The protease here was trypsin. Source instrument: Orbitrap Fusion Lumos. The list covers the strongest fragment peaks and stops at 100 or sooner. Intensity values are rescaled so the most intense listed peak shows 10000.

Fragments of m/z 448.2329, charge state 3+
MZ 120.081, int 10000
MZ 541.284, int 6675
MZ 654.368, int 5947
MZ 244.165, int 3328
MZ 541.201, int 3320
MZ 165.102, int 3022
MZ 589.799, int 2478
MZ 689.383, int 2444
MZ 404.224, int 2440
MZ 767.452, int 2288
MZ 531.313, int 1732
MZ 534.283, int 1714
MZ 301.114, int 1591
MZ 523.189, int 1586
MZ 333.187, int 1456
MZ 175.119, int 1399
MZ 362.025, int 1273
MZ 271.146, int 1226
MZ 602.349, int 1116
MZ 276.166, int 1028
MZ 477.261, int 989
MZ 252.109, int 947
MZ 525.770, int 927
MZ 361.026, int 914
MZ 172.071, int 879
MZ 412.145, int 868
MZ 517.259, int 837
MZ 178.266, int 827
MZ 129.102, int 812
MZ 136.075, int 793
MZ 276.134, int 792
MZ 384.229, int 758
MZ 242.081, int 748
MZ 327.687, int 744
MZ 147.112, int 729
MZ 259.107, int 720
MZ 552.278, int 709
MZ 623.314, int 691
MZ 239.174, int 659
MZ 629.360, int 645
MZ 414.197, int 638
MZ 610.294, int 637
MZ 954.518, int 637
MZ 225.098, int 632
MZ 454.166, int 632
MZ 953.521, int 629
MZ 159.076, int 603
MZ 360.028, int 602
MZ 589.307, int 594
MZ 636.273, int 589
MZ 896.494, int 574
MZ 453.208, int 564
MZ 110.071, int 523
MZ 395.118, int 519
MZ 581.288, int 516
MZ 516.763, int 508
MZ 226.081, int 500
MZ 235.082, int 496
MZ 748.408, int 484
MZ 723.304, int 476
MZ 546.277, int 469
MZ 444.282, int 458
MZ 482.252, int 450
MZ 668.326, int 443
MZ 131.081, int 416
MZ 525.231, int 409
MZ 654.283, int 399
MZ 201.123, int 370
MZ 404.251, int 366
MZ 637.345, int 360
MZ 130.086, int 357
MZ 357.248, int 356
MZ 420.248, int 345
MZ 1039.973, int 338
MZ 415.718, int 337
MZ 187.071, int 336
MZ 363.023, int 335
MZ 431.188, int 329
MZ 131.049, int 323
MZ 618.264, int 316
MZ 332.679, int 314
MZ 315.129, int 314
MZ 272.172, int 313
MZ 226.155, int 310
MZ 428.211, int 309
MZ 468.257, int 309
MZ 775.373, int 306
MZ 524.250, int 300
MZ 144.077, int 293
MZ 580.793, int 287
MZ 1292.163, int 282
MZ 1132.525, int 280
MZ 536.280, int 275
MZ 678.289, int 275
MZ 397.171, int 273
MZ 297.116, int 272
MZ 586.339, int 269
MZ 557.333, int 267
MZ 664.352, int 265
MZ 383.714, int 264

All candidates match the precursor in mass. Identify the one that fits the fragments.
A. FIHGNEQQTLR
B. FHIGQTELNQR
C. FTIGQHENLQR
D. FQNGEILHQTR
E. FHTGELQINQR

Candidate D. Compare the matched b and y ions: 1 for A, 1 for B, 1 for C, 14 for D and 1 for E.

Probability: 0.99
Identified fragments:
- imm(H), 110.071
- imm(F), 120.081
- internal-NG-CO, 144.077
- internal-GE-CO, 159.076
- internal-NG, 172.071
- y1, 175.119
- internal-GE, 187.071
- b2-NH3, 259.107
- y4 2+, 271.146
- b2, 276.134
- y2, 276.166
- internal-NGE, 301.114
- y5 2+, 327.687
- y6 2+, 384.229
- y3, 404.224
- internal-NGEI, 414.197
- y8-H2O 2+, 468.257
- y8 2+, 477.261
- y9-NH3 2+, 525.770
- y9 2+, 534.283
- y4, 541.284
- y10-H2O 2+, 589.307
- y10-NH3 2+, 589.799
- y5-NH3, 637.345
- y5, 654.368
- y6, 767.452
- y7, 896.494
- y8, 953.521
- y8 isotope, 954.518